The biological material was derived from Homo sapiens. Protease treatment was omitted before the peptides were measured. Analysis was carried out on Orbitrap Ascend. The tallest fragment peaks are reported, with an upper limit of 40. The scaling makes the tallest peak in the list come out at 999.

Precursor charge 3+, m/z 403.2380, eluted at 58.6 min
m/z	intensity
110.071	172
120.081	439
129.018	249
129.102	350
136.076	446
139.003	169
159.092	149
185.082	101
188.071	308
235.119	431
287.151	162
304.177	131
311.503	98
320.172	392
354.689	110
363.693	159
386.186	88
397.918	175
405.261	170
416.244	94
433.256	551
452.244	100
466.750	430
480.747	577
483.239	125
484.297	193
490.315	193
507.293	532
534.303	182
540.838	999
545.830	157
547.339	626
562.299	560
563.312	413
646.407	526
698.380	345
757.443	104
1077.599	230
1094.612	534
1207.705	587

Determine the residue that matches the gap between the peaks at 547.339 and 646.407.
The gap equals 99.068 and corresponds to valine (V), which has a residue mass of 99.068.

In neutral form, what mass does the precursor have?
1206.692 Da = 3 × (m/z − 1.00728).

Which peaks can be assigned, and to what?
136.076 [Imm-Y], 320.172 [b(2)], 405.261 [a(3)], 416.244 [MRK internal], 433.256 [b(3)], 534.303 [a(4)], 547.339 [y(4)], 562.299 [b(4)], 646.407 [y(5)], 757.443 [y(6)-18], 1207.705 [precursor]

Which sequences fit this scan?
RYLEVMRKL - 0.99

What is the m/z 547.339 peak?
m/z: 547.339 | Ion: y(4) | Description: the last 4 residues (MRKL), charge 1+

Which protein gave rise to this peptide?
Serine/threonine-protein phosphatase 2A activator (PTPA, Q15257), residues 222 to 230.

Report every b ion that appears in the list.
b2, b3 and b4.